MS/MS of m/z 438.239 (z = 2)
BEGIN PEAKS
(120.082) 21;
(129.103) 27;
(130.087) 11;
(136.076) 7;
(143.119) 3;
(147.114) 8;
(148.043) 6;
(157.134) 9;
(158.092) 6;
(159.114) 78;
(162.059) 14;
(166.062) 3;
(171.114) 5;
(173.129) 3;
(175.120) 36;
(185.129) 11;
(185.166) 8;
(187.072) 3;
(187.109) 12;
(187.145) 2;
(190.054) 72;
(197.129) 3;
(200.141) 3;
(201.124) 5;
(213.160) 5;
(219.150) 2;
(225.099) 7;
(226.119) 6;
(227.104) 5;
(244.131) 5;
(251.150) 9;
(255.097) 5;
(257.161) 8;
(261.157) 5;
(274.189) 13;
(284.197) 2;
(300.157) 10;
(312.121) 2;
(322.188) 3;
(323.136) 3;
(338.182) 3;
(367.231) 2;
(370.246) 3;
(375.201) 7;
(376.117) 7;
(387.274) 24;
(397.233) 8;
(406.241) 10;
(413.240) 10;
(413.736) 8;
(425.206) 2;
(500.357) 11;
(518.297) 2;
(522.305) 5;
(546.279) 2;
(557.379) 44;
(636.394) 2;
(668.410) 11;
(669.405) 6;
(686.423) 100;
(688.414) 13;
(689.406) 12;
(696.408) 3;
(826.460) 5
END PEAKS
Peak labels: [(175.12, "y1 +R"), (274.19, "y2 +V"), (387.27, "y3 +I"), (500.36, "y4 +I"), (557.38, "y5 +G"), (686.42, "y6 +E"), (190.05, "b1 +(+42.01)-M(+15.99)"), (376.12, "b3 +EG"), (158.09, "y1-NH3"), (257.16, "y2-NH3"), (370.25, "y3-NH3"), (668.41, "y6-H2O"), (255.10, "b2-CH4SO"), (312.12, "b3-CH4SO"), (425.21, "b4-CH4SO"), (162.06, "a1"), (406.24, "precursor-CH4SO²⁺"), (143.12, "internal GI-CO"), (171.11, "internal GI"), (185.17, "internal IV-CO"), (187.07, "internal EG"), (213.16, "internal IV"), (284.20, "internal GII"), (300.16, "internal EGI"), (413.24, "internal EGII")]
Top candidate: (+42.01)-M(+15.99)EGIIVR (99%)
Calculated mass: 874.4582 Da
Explained intensity: 55%
Bond coverage: 6 of 6
Source protein: OVARIAN TUMOR DOMAIN-containing deubiquitinating enzyme 2 (OTU2, Q9LPT6)
Location: 1-7
Precursor neutral mass: 874.463 Da

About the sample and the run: Source species: Arabidopsis thaliana. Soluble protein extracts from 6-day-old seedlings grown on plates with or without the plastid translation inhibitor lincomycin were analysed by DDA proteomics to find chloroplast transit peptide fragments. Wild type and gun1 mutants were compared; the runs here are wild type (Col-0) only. Sample conditions: strain: Col-0; genotype: wild type; material: seedlings (cotyledons); treatment: none (no lincomycin); time: 6 days after sowing; extract: soluble protein fraction. Protein cleavage by trypsin. Instrument used: Q Exactive.